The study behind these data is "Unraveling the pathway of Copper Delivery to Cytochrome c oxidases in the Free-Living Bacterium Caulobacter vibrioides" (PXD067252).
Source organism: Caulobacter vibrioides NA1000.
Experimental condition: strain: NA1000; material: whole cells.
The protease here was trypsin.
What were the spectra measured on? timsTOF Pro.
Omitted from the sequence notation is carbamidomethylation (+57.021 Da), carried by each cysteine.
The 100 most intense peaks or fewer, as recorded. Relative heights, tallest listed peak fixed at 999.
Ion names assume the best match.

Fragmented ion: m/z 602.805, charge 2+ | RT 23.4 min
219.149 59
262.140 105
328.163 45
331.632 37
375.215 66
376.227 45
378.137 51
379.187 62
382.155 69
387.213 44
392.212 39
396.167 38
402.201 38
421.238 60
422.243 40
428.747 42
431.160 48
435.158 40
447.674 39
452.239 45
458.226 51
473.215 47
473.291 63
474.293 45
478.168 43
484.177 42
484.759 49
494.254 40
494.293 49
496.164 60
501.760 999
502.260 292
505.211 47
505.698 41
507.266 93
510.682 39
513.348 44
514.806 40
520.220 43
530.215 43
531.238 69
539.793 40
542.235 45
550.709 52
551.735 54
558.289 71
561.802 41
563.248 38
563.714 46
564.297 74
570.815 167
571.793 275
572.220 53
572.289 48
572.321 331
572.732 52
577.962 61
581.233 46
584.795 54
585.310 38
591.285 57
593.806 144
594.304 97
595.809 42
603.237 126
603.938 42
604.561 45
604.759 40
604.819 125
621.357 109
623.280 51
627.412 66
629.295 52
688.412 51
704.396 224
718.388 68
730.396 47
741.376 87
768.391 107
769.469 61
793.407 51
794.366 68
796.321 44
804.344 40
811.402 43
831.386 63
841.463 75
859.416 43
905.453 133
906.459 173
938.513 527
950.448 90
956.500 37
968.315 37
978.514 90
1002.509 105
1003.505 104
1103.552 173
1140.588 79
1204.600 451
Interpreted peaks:
- 262.14: y2+
- 621.36: y5+
- 768.39: y6+
- 905.45: y7+
- 1002.51: y8+
- 501.76: y8++
- 1103.55: y9+
- 704.40: y6-CH4SO+
- 938.51: y8-CH4SO+
- 593.81: p-H2O++
- 1204.60: p+
- 382.16: PHM[Oxidation] internal
- 507.27: M[Oxidation]FVI internal
- 531.24: HM[Oxidation]FV internal
- 741.38: PHM[Oxidation]FVI internal
- 502.26: y8++ 13C
- 594.30: p-H2O++ 13C
- 1003.51: y8+ 13C
Rank 1: TTPHM[Oxidation]FVIDK
ID confidence: almost certain, 99%
Chemical formula: C54H85N13O16S | Explained intensity: 44% | Backbone bonds with an ion: 6 of 9 | From protein: Thiol-disulfide isomerase and thioredoxin (CCNA_00220, A0A0H3C425) | Protein positions: 134-143